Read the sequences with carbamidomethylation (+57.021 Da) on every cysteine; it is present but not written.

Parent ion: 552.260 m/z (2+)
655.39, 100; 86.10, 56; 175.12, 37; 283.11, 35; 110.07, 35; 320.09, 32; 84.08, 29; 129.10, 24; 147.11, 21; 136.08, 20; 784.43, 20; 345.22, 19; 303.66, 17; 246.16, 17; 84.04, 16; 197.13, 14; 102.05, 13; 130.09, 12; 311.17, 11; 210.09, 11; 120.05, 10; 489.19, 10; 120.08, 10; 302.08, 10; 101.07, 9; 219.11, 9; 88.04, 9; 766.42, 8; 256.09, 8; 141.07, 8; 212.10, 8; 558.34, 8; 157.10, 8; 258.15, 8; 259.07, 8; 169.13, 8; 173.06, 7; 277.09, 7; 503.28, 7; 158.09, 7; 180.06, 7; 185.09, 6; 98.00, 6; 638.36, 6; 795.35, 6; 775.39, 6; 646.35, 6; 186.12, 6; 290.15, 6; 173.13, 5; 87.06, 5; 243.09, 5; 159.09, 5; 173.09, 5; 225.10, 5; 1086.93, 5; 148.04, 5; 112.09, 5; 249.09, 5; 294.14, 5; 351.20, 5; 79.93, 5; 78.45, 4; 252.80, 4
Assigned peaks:
ion	m/z
y1 +R	175.12
y2 +A	246.16
y3 +V	345.22
y5 +NV	558.34
y6 +P	655.39
y7 +E	784.43
b2 +DG	173.06
b3 +M[+15.9949]	320.09
y1-17	158.09
y6-17	638.36
y7-18	766.42
b3-64	256.09
b3-18	302.08
a1	88.04
int. PNV	311.17
E-18 immonium	84.04
N immonium	87.06
E immonium	102.05
R-17 immonium	112.09
Plausible peptides:
* DGM[+15.9949]EPNVVAR (prob. 99%)
Mods: oxidation on M3
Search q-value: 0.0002
Protein: Protein C3orf33 (C3orf33, Q6P1S2)
Position in protein: 16-25
Organism: Homo sapiens

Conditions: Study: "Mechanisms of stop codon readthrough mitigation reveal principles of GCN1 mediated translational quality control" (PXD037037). The study's record names Caenorhabditis elegans and Homo sapiens. Digested with trypsin. The peptide ions were fragmented by HCD; the mass spectrometer was Q Exactive HF.